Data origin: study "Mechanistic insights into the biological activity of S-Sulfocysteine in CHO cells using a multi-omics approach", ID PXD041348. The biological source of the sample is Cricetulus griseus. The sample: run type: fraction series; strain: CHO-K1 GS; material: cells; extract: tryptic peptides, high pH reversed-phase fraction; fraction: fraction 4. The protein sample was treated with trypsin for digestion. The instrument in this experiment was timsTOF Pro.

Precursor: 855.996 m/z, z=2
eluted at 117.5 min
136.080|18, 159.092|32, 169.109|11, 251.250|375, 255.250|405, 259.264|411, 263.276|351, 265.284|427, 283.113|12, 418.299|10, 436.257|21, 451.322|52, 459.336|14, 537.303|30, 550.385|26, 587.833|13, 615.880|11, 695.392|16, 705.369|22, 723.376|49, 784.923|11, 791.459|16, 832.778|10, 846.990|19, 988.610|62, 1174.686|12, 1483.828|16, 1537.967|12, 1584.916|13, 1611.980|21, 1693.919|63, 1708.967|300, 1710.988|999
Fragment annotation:
mz,ion
451.322,y1 +K[TMTpro]
550.385,y2 +V
988.610,y6
1174.686,y7 +W
436.257,b1 +[TMTpro]-M
537.303,b2 +T
723.376,b3 +W
705.369,b3-H2O
695.392,a3
846.990,p-H2O 2+
1710.988,p
159.092,immonium W
Top candidate: [TMTpro]-MTWPNNIVK[TMTpro]
Posterior probability: 0.90
PTMs: a TMTpro tag on the N-terminus and a TMTpro tag on K9 | Formula: C66[13C]14H129N15[15N]4O19S | Calculated monoisotopic mass: 1709.9784 Da | Order not shown by the fragments: P4-I7